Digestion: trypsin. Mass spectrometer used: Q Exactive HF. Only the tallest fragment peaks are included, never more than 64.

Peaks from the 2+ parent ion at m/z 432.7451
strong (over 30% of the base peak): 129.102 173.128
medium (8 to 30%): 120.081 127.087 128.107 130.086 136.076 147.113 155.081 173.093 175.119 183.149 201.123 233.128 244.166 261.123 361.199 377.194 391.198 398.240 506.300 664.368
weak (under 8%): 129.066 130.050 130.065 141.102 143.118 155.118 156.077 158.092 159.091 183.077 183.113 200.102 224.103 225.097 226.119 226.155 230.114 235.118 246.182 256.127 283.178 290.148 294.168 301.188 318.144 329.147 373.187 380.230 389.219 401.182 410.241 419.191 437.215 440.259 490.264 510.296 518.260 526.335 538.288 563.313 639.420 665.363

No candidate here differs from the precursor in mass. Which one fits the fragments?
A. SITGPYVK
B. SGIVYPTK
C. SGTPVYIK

Chosen: A (SITGPYVK).

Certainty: 99%
Fragment matches:
- y1-H2O, 129.10
- y1-NH3, 130.09
- Imm-Y, 136.08
- y1, 147.11
- a2, 173.13
- b2-H2O, 183.11
- b2, 201.12
- y2, 246.18
- internal GPY, 318.14
- internal TGPY, 419.19
- y4, 506.30
- y5, 563.31
- y6, 664.37